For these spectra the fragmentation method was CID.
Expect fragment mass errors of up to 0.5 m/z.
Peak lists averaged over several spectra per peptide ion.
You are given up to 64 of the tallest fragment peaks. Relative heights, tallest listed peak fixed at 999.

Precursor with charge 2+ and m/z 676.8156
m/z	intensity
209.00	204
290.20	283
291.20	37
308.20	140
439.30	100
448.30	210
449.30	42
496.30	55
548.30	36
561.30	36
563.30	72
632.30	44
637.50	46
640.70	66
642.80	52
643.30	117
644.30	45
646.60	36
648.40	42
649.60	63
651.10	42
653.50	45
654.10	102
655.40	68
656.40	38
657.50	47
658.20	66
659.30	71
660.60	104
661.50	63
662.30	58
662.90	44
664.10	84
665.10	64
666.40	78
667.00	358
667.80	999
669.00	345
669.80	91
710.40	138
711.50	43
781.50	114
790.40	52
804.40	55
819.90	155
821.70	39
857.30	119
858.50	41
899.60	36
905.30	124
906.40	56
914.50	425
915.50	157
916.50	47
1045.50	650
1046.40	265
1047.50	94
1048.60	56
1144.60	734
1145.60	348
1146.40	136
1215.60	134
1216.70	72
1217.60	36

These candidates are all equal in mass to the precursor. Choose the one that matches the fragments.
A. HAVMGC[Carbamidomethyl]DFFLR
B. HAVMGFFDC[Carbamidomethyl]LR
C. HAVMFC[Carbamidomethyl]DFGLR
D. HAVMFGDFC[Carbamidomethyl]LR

Result: B, HAVMGFFDC[Carbamidomethyl]LR. b and y ions with a match: 10 for A, 15 for B, 7 for C and 11 for D.

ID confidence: 0.99
Peak labels:
ion	m/z
precursor-H2O 2+	667.80
y9	1144.60
y8	1045.50
y7	914.50
y9 iso1	1145.60
b3-H2O	290.20
y8 iso1	1046.40
y3	448.30
b2	209.00
y7 iso1	915.50
b3	308.20
y5	710.40
y10	1215.60
b8	905.30
y6	857.30
b6	643.30
b4	439.30
y10 iso1	1216.70
y4	563.30
b8 iso1	906.40
b5	496.30
b7	790.40
b6 iso1	644.30
y5 iso1	711.50
y3 iso1	449.30